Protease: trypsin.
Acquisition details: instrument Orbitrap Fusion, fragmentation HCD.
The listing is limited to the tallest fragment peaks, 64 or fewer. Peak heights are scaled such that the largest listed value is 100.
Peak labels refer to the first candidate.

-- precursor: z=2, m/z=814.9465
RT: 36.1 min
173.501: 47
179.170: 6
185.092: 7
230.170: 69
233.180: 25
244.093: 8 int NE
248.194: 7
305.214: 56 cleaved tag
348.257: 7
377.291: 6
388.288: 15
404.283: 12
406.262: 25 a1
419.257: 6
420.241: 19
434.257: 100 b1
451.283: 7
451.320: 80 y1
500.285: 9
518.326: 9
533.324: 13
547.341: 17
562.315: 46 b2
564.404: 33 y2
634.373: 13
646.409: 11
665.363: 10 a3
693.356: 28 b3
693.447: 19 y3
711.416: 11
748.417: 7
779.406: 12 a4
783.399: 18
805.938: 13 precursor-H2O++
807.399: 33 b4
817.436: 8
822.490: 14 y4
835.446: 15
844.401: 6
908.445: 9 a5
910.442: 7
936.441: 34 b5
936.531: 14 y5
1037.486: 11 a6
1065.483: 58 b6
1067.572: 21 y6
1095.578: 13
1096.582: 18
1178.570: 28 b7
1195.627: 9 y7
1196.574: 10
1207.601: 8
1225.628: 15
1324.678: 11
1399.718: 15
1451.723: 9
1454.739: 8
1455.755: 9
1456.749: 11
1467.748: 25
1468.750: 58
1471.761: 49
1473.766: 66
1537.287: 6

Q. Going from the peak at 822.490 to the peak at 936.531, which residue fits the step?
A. Observed difference: 114.041. Matching residue: asparagine (N). Residue mass: 114.043.

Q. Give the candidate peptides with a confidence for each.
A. (+304.21)-EQMNEELK(+304.21) (99%)

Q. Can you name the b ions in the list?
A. b1, b2, b3, b4, b5, b6 and b7.

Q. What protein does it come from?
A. Potassium voltage-gated channel subfamily B member 1 (Kcnb1, P15387), residues 142 to 149.